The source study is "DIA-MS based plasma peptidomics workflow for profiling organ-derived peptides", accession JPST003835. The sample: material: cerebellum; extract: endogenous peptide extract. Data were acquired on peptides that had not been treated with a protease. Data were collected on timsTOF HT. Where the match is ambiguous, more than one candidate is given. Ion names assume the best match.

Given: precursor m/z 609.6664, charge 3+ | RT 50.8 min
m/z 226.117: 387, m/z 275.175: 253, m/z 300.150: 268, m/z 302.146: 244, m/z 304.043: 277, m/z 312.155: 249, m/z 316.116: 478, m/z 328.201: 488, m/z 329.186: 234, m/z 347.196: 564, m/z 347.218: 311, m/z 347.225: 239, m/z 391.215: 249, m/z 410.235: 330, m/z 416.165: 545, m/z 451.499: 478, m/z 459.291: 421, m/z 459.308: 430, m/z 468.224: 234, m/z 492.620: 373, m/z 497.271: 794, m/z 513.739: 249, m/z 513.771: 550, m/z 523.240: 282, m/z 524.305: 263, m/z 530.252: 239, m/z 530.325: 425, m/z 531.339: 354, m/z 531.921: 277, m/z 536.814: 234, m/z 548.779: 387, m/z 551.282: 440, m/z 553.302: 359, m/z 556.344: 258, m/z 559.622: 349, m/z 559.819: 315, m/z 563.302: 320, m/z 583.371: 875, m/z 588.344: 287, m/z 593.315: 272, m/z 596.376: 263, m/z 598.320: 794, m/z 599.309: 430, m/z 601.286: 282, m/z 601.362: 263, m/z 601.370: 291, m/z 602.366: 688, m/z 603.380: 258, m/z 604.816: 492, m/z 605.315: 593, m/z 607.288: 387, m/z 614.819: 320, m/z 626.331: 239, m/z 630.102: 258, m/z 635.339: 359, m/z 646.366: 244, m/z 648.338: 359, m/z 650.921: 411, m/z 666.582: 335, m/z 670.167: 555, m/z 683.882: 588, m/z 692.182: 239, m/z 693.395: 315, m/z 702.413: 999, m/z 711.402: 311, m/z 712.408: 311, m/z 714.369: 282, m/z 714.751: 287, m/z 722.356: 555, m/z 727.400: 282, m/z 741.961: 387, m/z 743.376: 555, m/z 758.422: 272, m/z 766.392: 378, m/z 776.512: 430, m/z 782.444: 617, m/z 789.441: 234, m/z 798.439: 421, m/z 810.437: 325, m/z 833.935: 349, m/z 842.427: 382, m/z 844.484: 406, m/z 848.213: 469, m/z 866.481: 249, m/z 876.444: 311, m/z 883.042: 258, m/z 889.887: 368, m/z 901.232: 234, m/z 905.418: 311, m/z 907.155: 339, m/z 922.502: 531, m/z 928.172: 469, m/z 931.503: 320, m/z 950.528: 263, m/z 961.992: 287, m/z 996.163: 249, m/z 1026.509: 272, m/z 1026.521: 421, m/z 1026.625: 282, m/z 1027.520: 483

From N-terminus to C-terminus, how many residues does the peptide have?
Length: 18 residues.

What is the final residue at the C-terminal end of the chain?
Q (glutamine).

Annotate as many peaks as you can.
275.175  y2+ +KQ
459.291  y4+ +LA
530.325  y5+ +A
601.370  y6+ +A
702.413  y7+ +T
497.271  b5+
598.320  b6+ +T
711.402  b7+ +L
782.444  b8+ +A
1026.509  b10+ +ED
329.186  y3-NH3+
693.395  b7-H2O+

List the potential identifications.
SPQLATLAEDVTAALAKQ, probability 0.99

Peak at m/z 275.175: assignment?
The peak at m/z 275.175 is the ion y2+, which here means the last 2 residues (KQ), charge 1+.

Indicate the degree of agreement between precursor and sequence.
The deviation from the calculated m/z of 609.6668 is -0.6 ppm.

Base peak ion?
Identity of m/z 702.413: y7+ - the last 7 residues (TAALAKQ), charge 1+.

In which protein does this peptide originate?
Microtubule-associated protein 2 (Map2, P20357), residues 1809 to 1826.